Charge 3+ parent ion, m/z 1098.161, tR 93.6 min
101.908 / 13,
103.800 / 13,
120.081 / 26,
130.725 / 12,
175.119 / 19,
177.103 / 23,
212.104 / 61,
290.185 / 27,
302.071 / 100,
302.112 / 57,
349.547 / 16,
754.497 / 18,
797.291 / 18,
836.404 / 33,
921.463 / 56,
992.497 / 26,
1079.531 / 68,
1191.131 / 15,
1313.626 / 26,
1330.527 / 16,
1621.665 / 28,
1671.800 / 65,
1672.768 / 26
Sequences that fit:
1. DSSLFTAEDHGSTC(+57.02)IPNFSFSASTSQETIR (60%)
Fragment assignments: 120.081 (immonium F), 175.119 (y1), 212.104 (internal-PN), 836.404 (y15 2+), 921.463 (y8), 992.497 (y9), 1079.531 (y10), 1313.626 (y12), 1621.665 (b15), 1671.800 (y15)

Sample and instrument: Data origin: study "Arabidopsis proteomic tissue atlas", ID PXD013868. This one is from Arabidopsis thaliana. Digestion protease: trypsin. The measurements used Q Exactive HF as the mass spectrometer and HCD for fragmentation.